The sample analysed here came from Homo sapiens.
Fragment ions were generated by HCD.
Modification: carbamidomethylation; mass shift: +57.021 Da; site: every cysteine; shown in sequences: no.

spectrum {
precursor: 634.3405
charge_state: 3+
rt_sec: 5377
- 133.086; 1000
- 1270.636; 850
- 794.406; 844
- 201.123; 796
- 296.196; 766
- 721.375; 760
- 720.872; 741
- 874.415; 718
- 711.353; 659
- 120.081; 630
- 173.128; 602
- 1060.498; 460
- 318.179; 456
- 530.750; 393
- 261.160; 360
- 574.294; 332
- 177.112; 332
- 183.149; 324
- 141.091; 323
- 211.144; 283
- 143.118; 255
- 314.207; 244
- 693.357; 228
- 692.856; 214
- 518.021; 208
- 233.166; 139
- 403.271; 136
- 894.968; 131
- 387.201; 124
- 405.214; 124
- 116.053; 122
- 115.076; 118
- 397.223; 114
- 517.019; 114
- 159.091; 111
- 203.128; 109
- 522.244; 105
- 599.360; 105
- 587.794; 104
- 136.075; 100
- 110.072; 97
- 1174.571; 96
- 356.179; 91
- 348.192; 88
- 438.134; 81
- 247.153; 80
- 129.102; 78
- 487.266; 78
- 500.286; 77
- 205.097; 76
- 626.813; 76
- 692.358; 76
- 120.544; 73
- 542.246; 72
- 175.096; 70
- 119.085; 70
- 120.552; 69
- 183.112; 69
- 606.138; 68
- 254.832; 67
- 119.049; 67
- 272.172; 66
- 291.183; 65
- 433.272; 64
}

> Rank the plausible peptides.
LSLFGIPLWYHSQSPR
Posterior probability: 0.99

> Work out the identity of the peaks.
{"110.072": "H immonium", "120.081": "F immonium", "136.075": "Y immonium", "159.091": "W immonium", "173.128": "a2+", "183.112": "b2-H2O+", "183.149": "IP-CO internal", "201.123": "b2+", "205.097": "FG internal", "211.144": "IP internal", "233.166": "LF-CO internal", "261.160": "LF internal", "272.172": "y2+", "296.196": "b3-H2O+", "314.207": "b3+", "318.179": "LFG internal", "348.192": "SLF internal", "356.179": "y6++", "397.223": "PLW internal", "405.214": "SLFG internal", "487.266": "y4+", "500.286": "b5-H2O+", "530.750": "y8++", "574.294": "y5+", "626.813": "y10-H2O++", "692.358": "y11++", "711.353": "y6+", "720.872": "y12++", "721.375": "y12++ iso1", "794.406": "y13++", "874.415": "y7+", "1060.498": "y8+", "1270.636": "y10+"}

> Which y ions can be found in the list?
y2, y4, y5, y6, y7, y8, y10, y11, y12 and y13.

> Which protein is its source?
SUN domain-containing protein 2 (SUN2, Q9UH99), residues 574 to 589.

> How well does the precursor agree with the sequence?
Theoretical m/z 634.3405; mass error +0.1 ppm.